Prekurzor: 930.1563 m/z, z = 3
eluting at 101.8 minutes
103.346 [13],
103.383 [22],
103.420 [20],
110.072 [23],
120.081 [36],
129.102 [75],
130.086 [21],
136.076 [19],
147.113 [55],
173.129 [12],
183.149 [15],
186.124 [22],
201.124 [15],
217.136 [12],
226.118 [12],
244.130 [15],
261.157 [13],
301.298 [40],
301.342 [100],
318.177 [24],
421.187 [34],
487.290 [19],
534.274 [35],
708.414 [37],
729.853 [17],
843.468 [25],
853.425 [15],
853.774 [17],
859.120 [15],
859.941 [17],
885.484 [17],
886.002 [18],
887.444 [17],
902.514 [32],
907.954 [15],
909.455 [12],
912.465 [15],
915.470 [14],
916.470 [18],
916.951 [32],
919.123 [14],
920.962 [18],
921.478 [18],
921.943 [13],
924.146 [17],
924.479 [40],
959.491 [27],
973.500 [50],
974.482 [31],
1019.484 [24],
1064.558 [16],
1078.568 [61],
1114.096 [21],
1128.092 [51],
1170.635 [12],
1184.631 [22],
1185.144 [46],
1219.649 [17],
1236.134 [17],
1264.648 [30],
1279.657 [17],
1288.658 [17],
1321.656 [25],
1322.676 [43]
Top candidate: NVPNWHRDLVRVCENIPIVLCGNK
Confidence: 90%
PTMs: none
Molecular formula: C122H198N38O33S2
Calculated monoisotopic mass: 2787.4425 Da
Explained intensity: 50%
Cleavages seen: 11 of 23
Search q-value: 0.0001
Neutral mass: 2787.447 Da
Residues the ladder does not order: N1-V2, P3-D8, L9-E14, P17-I18
Matched peaks:
103.346 [13] "?",
103.383 [22] "?",
103.420 [20] "?",
110.072 [23] "imm(H)",
120.081 [36] "?",
129.102 [75] "y1-H2O",
130.086 [21] "y1-NH3",
136.076 [19] "?",
147.113 [55] "y1",
173.129 [12] "?",
183.149 [15] "?",
186.124 [22] "a2",
201.124 [15] "?",
217.136 [12] "?",
226.118 [12] "?",
244.130 [15] "y2-NH3",
261.157 [13] "y2",
301.298 [40] "?",
301.342 [100] "?",
318.177 [24] "y3",
421.187 [34] "y4",
487.290 [19] "?",
534.274 [35] "y5",
708.414 [37] "?",
729.853 [17] "?",
843.468 [25] "y8",
853.425 [15] "?",
853.774 [17] "?",
859.120 [15] "y22^3",
859.941 [17] "b14^2",
885.484 [17] "y16^2",
886.002 [18] "?",
887.444 [17] "b7-NH3",
902.514 [32] "?",
907.954 [15] "b15-H2O^2",
909.455 [12] "?",
912.465 [15] "?",
915.470 [14] "?",
916.470 [18] "?",
916.951 [32] "b15^2",
919.123 [14] "?",
920.962 [18] "?",
921.478 [18] "?",
921.943 [13] "?",
924.146 [17] "parent-H2O^3",
924.479 [40] "parent-NH3^3",
959.491 [27] "?",
973.500 [50] "b16^2",
974.482 [31] "?",
1019.484 [24] "b8",
1064.558 [16] "?",
1078.568 [61] "b18^2",
1114.096 [21] "?",
1128.092 [51] "b19^2",
1170.635 [12] "?",
1184.631 [22] "b20^2",
1185.144 [46] "?",
1219.649 [17] "?",
1236.134 [17] "b21^2",
1264.648 [30] "b22^2",
1279.657 [17] "y22-NH3^2",
1288.658 [17] "?",
1321.656 [25] "b23^2",
1322.676 [43] "?"

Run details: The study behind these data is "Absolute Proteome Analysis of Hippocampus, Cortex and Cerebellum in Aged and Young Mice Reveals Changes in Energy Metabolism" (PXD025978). Sample origin: Mus musculus. Experimental condition: strain: C57BL/10J; extract: SDS lysate, MED FASP LysC and trypsin digest. Proteins were cut into peptides with trypsin. Measured on Q Exactive HF (HCD).